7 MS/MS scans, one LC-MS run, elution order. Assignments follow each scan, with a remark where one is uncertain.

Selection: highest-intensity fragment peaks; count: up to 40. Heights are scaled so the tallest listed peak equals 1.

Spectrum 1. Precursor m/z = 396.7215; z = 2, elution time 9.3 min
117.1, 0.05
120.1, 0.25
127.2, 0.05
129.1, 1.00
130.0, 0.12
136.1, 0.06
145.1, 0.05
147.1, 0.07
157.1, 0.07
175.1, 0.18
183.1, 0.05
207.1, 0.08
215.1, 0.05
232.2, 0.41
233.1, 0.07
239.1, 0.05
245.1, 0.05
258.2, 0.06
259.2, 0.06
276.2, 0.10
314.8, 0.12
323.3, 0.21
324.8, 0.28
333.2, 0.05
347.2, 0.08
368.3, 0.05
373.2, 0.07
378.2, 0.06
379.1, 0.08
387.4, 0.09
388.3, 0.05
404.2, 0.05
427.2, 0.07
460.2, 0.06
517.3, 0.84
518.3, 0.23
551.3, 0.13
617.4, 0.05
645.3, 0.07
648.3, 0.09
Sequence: FKGLN[Deamidated]GR - confident, 98%
Annotated peaks:
117.1, 0.05 [?]
120.1, 0.25 [?]
127.2, 0.05 [?]
129.1, 1.00 [?]
130.0, 0.12 [?]
136.1, 0.06 [?]
145.1, 0.05 [?]
147.1, 0.07 [?]
157.1, 0.07 [y1-H2O]
175.1, 0.18 [y1]
183.1, 0.05 [?]
207.1, 0.08 [?]
215.1, 0.05 [?]
232.2, 0.41 [y2]
233.1, 0.07 [?]
239.1, 0.05 [?]
245.1, 0.05 [?]
258.2, 0.06 [b2-H2O]
259.2, 0.06 [?]
276.2, 0.10 [b2]
314.8, 0.12 [?]
323.3, 0.21 [y6²⁺]
324.8, 0.28 [?]
333.2, 0.05 [b3]
347.2, 0.08 [y3]
368.3, 0.05 [?]
373.2, 0.07 [?]
378.2, 0.06 [?]
379.1, 0.08 [?]
387.4, 0.09 [?]
388.3, 0.05 [?]
404.2, 0.05 [?]
427.2, 0.07 [?]
460.2, 0.06 [y4]
517.3, 0.84 [y5]
518.3, 0.23 [y5 iso1]
551.3, 0.13 [?]
617.4, 0.05 [?]
645.3, 0.07 [y6]
648.3, 0.09 [?]

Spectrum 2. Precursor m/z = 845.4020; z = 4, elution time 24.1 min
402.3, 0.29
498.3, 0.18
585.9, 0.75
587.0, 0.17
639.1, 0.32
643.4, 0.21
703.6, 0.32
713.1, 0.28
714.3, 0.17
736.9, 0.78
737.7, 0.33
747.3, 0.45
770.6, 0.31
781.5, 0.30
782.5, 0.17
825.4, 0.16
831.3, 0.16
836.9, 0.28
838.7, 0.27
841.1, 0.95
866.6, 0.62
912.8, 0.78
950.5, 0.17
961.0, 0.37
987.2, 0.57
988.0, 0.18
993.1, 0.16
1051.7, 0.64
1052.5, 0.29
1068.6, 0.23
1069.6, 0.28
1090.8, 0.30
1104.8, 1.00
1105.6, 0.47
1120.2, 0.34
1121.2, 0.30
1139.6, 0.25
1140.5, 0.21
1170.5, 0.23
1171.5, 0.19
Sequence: LLRDPADASEAHESSSRGEAGAPGEEDIQGPTK picked at isotope +1 - tentative, 40%
Annotated peaks:
402.3, 0.29 [y4]
498.3, 0.18 [b4]
585.9, 0.75 [y11²⁺]
587.0, 0.17 [?]
639.1, 0.32 [b12²⁺]
643.4, 0.21 [y6]
703.6, 0.32 [b13²⁺]
713.1, 0.28 [b21³⁺]
714.3, 0.17 [?]
736.9, 0.78 [b22³⁺]
737.7, 0.33 [?]
747.3, 0.45 [y22³⁺ or b14²⁺]
770.6, 0.31 [?]
781.5, 0.30 [b7]
782.5, 0.17 [b7 iso1]
825.4, 0.16 [?]
831.3, 0.16 [b25³⁺]
836.9, 0.28 [?]
838.7, 0.27 [?]
841.1, 0.95 [?]
866.6, 0.62 [y26³⁺]
912.8, 0.78 [b27³⁺]
950.5, 0.17 [b28³⁺]
961.0, 0.37 [y29³⁺]
987.2, 0.57 [y20²⁺]
988.0, 0.18 [?]
993.1, 0.16 [?]
1051.7, 0.64 [y21²⁺]
1052.5, 0.29 [?]
1068.6, 0.23 [b10]
1069.6, 0.28 [?]
1090.8, 0.30 [?]
1104.8, 1.00 [b22²⁺]
1105.6, 0.47 [?]
1120.2, 0.34 [y22²⁺]
1121.2, 0.30 [?]
1139.6, 0.25 [b11]
1140.5, 0.21 [b11 iso1]
1170.5, 0.23 [y11]
1171.5, 0.19 [y11 iso1]

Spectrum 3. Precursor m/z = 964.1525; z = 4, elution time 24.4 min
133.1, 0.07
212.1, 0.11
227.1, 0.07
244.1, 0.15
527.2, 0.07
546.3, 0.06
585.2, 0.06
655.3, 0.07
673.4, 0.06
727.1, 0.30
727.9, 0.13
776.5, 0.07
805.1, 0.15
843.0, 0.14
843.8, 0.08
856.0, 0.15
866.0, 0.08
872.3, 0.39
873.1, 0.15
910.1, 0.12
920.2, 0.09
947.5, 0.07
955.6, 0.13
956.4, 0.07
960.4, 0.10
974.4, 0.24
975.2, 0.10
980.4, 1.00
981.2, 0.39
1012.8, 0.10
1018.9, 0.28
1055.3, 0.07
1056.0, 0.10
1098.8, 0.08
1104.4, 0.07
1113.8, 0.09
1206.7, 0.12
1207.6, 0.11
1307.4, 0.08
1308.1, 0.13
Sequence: DQGNQ[Deamidated]EQDPNISN[Deamidated]GEEEEEKEPGEVGTHNDNQER - doubtful, 15% / DQGNQEQDPNISN[Deamidated]GEEEEEKEPGEVGTHN[Deamidated]DNQER - doubtful, 15% / DQGN[Deamidated]QEQDPNISN[Deamidated]GEEEEEKEPGEVGTHNDNQER - doubtful, 10% / DQGNQ[Deamidated]EQDPNISNGEEEEEKEPGEVGTHN[Deamidated]DNQER - doubtful, 10%
Too few site-determining ions to place the modification firmly.
Annotated peaks, assuming the first:
133.1, 0.07 [?]
212.1, 0.11 [?]
227.1, 0.07 [b2-NH3]
244.1, 0.15 [b2]
527.2, 0.07 [b5-NH3]
546.3, 0.06 [y4]
585.2, 0.06 [y10²⁺]
655.3, 0.07 [b6-H2O]
673.4, 0.06 [b6]
727.1, 0.30 [y13²⁺]
727.9, 0.13 [?]
776.5, 0.07 [?]
805.1, 0.15 [y21³⁺]
843.0, 0.14 [y22³⁺]
843.8, 0.08 [?]
856.0, 0.15 [?]
866.0, 0.08 [?]
872.3, 0.39 [y23³⁺]
873.1, 0.15 [?]
910.1, 0.12 [y24³⁺]
920.2, 0.09 [y16²⁺]
947.5, 0.07 [?]
955.6, 0.13 [?]
956.4, 0.07 [?]
960.4, 0.10 [?]
974.4, 0.24 [y26-H2O³⁺ or y26-NH3³⁺]
975.2, 0.10 [?]
980.4, 1.00 [y26³⁺]
981.2, 0.39 [?]
1012.8, 0.10 [?]
1018.9, 0.28 [?]
1055.3, 0.07 [?]
1056.0, 0.10 [?]
1098.8, 0.08 [?]
1104.4, 0.07 [?]
1113.8, 0.09 [y19²⁺]
1206.7, 0.12 [y21²⁺]
1207.6, 0.11 [?]
1307.4, 0.08 [y23²⁺]
1308.1, 0.13 [?]

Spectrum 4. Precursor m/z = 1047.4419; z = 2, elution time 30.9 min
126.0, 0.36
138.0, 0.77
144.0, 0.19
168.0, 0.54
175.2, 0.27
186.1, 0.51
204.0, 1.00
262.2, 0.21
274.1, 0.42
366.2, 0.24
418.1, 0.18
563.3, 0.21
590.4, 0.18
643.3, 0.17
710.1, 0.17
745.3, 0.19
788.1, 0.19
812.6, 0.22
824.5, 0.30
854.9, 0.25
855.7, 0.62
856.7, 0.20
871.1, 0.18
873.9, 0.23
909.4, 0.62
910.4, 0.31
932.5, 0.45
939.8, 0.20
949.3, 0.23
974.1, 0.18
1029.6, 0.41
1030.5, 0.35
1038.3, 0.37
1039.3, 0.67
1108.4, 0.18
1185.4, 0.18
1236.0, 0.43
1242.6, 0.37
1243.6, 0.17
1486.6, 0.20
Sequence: SCESNSPFPVHPGTAECCTK - leaning, 65%
Annotated peaks:
126.0, 0.36 [?]
138.0, 0.77 [?]
144.0, 0.19 [?]
168.0, 0.54 [?]
175.2, 0.27 [?]
186.1, 0.51 [?]
204.0, 1.00 [?]
262.2, 0.21 [?]
274.1, 0.42 [?]
366.2, 0.24 [?]
418.1, 0.18 [?]
563.3, 0.21 [?]
590.4, 0.18 [b6-H2O]
643.3, 0.17 [?]
710.1, 0.17 [?]
745.3, 0.19 [?]
788.1, 0.19 [?]
812.6, 0.22 [?]
824.5, 0.30 [a8]
854.9, 0.25 [?]
855.7, 0.62 [?]
856.7, 0.20 [?]
871.1, 0.18 [?]
873.9, 0.23 [?]
909.4, 0.62 [y9]
910.4, 0.31 [y9 iso1]
932.5, 0.45 [?]
939.8, 0.20 [?]
949.3, 0.23 [b9]
974.1, 0.18 [?]
1029.6, 0.41 [?]
1030.5, 0.35 [?]
1038.3, 0.37 [parent-H2O²⁺]
1039.3, 0.67 [parent-NH3²⁺]
1108.4, 0.18 [?]
1185.4, 0.18 [b11]
1236.0, 0.43 [?]
1242.6, 0.37 [y12]
1243.6, 0.17 [y12 iso1]
1486.6, 0.20 [y14]

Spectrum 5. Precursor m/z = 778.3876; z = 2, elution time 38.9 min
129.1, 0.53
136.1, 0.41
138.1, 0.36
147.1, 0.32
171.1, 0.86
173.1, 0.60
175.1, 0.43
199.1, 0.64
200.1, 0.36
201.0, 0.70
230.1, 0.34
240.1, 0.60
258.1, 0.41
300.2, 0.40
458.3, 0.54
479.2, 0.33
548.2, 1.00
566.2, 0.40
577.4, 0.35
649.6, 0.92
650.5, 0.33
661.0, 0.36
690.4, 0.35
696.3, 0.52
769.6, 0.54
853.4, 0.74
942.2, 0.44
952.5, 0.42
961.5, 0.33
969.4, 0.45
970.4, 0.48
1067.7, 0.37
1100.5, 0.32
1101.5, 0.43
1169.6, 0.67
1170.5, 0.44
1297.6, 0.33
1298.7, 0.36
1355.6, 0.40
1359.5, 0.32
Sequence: VTGEGC[Carbamidomethyl]VYLQ[Deamidated]TSLK - fairly confident, 95%
Annotated peaks:
129.1, 0.53 [y1-H2O]
136.1, 0.41 [immonium Y]
138.1, 0.36 [?]
147.1, 0.32 [y1]
171.1, 0.86 [?]
173.1, 0.60 [a2]
175.1, 0.43 [?]
199.1, 0.64 [?]
200.1, 0.36 [?]
201.0, 0.70 [b2]
230.1, 0.34 [a3]
240.1, 0.60 [b3-H2O]
258.1, 0.41 [b3]
300.2, 0.40 [?]
458.3, 0.54 [?]
479.2, 0.33 [?]
548.2, 1.00 [?]
566.2, 0.40 [?]
577.4, 0.35 [y5]
649.6, 0.92 [?]
650.5, 0.33 [?]
661.0, 0.36 [?]
690.4, 0.35 [y6]
696.3, 0.52 [?]
769.6, 0.54 [parent-H2O²⁺]
853.4, 0.74 [y7]
942.2, 0.44 [?]
952.5, 0.42 [y8]
961.5, 0.33 [?]
969.4, 0.45 [?]
970.4, 0.48 [?]
1067.7, 0.37 [?]
1100.5, 0.32 [?]
1101.5, 0.43 [?]
1169.6, 0.67 [y10]
1170.5, 0.44 [y10 iso1]
1297.6, 0.33 [?]
1298.7, 0.36 [y11]
1355.6, 0.40 [y12]
1359.5, 0.32 [?]

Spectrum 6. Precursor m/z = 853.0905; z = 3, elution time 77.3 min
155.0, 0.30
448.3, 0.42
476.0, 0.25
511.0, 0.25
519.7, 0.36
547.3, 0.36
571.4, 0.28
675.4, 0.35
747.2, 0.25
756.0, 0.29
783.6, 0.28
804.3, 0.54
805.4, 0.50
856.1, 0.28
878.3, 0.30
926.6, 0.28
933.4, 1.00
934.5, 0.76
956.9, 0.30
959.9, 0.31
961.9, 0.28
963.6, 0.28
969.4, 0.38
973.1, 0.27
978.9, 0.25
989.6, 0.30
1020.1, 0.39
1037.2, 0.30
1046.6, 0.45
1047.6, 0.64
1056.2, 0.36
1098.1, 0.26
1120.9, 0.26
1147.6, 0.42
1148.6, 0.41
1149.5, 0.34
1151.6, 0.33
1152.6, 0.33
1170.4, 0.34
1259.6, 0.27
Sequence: Q[Deamidated]ALNEHFQSILQTLEEQVSGER - doubtful, 35% / QALNEHFQ[Deamidated]SILQTLEEQVSGER - doubtful, 25% / QALN[Deamidated]EHFQSILQTLEEQVSGER - doubtful, 20% / QALNEHFQSILQ[Deamidated]TLEEQVSGER - doubtful, 5%
Too few site-determining ions to place the modification firmly.
Annotated peaks, assuming the first:
155.0, 0.30 [?]
448.3, 0.42 [y4]
476.0, 0.25 [?]
511.0, 0.25 [?]
519.7, 0.36 [?]
547.3, 0.36 [y5]
571.4, 0.28 [?]
675.4, 0.35 [y6]
747.2, 0.25 [?]
756.0, 0.29 [?]
783.6, 0.28 [?]
804.3, 0.54 [y7]
805.4, 0.50 [?]
856.1, 0.28 [?]
878.3, 0.30 [?]
926.6, 0.28 [?]
933.4, 1.00 [y8]
934.5, 0.76 [y8 iso1]
956.9, 0.30 [?]
959.9, 0.31 [?]
961.9, 0.28 [?]
963.6, 0.28 [?]
969.4, 0.38 [b8]
973.1, 0.27 [?]
978.9, 0.25 [?]
989.6, 0.30 [?]
1020.1, 0.39 [?]
1037.2, 0.30 [?]
1046.6, 0.45 [y9]
1047.6, 0.64 [?]
1056.2, 0.36 [?]
1098.1, 0.26 [?]
1120.9, 0.26 [?]
1147.6, 0.42 [y10]
1148.6, 0.41 [?]
1149.5, 0.34 [?]
1151.6, 0.33 [b10-H2O]
1152.6, 0.33 [?]
1170.4, 0.34 [?]
1259.6, 0.27 [?]

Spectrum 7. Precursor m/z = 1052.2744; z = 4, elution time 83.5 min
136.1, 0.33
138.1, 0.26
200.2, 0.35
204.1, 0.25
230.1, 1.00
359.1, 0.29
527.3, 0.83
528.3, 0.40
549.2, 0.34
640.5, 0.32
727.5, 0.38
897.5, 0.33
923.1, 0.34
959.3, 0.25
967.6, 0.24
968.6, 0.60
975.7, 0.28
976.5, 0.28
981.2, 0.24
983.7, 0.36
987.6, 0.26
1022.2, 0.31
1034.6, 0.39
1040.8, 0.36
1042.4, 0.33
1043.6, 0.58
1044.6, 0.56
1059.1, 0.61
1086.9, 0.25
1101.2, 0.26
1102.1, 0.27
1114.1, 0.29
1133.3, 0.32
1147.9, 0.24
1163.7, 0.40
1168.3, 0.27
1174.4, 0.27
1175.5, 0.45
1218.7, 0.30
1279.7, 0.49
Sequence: GIFGDHPGHSYGDLPGPSPAQLFQDSGLLYLAQELPAPSR picked at isotope +1 - fairly confident, 90%
Annotated peaks:
136.1, 0.33 [immonium Y]
138.1, 0.26 [?]
200.2, 0.35 [?]
204.1, 0.25 [?]
230.1, 1.00 [?]
359.1, 0.29 [y3]
527.3, 0.83 [y5]
528.3, 0.40 [?]
549.2, 0.34 [?]
640.5, 0.32 [y6]
727.5, 0.38 [b14²⁺]
897.5, 0.33 [y8]
923.1, 0.34 [?]
959.3, 0.25 [?]
967.6, 0.24 [?]
968.6, 0.60 [y9]
975.7, 0.28 [?]
976.5, 0.28 [?]
981.2, 0.24 [?]
983.7, 0.36 [?]
987.6, 0.26 [b10-H2O]
1022.2, 0.31 [?]
1034.6, 0.39 [?]
1040.8, 0.36 [?]
1042.4, 0.33 [b30³⁺]
1043.6, 0.58 [?]
1044.6, 0.56 [?]
1059.1, 0.61 [?]
1086.9, 0.25 [?]
1101.2, 0.26 [b22²⁺]
1102.1, 0.27 [?]
1114.1, 0.29 [?]
1133.3, 0.32 [?]
1147.9, 0.24 [?]
1163.7, 0.40 [?]
1168.3, 0.27 [?]
1174.4, 0.27 [b23²⁺]
1175.5, 0.45 [?]
1218.7, 0.30 [?]
1279.7, 0.49 [?]

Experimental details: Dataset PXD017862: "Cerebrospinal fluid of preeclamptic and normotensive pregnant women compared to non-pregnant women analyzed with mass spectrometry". In terms of species, the sample is from Homo sapiens. CSF (1 mL) taken before anesthetic administration, centrifuged within one hour, stored at -80 °C; label-free LC-MS/MS on an Orbitrap Fusion Lumos. Experimental condition: material: cerebrospinal fluid; clinical group: non-pregnant. The proteins underwent trypsin digestion. How were the spectra acquired? On Orbitrap Fusion Lumos, using HCD. Fragments were measured at unit resolution, so match them within 0.5 m/z.